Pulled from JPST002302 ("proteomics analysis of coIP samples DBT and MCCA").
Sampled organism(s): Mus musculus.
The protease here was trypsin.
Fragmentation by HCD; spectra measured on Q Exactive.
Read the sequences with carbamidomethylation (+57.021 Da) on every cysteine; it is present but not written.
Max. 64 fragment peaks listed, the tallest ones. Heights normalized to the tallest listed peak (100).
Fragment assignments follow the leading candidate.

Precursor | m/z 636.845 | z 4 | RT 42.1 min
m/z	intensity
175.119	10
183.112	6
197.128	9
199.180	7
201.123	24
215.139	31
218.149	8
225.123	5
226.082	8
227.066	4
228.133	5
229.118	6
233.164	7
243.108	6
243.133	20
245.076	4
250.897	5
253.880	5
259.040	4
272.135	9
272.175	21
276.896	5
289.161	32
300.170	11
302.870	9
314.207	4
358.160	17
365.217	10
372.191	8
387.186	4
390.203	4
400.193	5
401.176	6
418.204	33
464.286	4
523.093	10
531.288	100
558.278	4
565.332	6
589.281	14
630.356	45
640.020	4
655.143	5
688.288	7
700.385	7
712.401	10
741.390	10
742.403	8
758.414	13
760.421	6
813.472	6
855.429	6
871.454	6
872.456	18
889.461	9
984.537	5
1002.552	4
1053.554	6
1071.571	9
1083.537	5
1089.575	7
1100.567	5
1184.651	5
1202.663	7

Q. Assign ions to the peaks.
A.
| m/z | ion |
|---|---|
| 175.12 | y1 |
| 289.16 | y2 |
| 418.20 | y3 |
| 531.29 | y4 |
| 630.36 | y5 |
| 758.41 | y6 |
| 872.46 | y7 |
| 1100.57 | y9 |
| 243.13 | b2 |
| 390.20 | b3 |
| 760.42 | b6 |
| 889.46 | b7 |
| 1002.55 | b8 |
| 1089.58 | b9 |
| 1202.66 | b10 |
| 272.14 | y2-NH3 |
| 400.19 | y3-H2O |
| 401.18 | y3-NH3 |
| 741.39 | y6-NH3 |
| 855.43 | y7-NH3 |
| 1083.54 | y9-NH3 |
| 225.12 | b2-H2O |
| 372.19 | b3-H2O |
| 871.45 | b7-H2O |
| 984.54 | b8-H2O |
| 1071.57 | b9-H2O |
| 1184.65 | b10-H2O |
| 215.14 | a2 |
| 183.11 | IS-H2O internal |
| 201.12 | IS internal |
| 227.07 | ED-H2O internal |
| 228.13 | LN internal |
| 229.12 | DL internal |
| 243.11 | NQ internal |
| 245.08 | ED internal |
| 314.21 | ISL internal |
| 358.16 | LED internal |
| 387.19 | KEE internal |

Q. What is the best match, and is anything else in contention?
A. {"ELFLKEEISLLEDLNQVIENR": 0.99}

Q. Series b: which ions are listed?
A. b2, b3, b6, b7, b8, b9 and b10.

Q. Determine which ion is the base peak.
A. m/z 531.288 is assigned as y4, that is, the last 4 residues (IENR), charge 1+.

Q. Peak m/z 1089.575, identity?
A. m/z 1089.575 is labelled b9, which refers to the first 9 residues (ELFLKEEIS), charge 1+.

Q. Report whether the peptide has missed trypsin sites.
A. Cleavage was missed after K5, for a total of 1.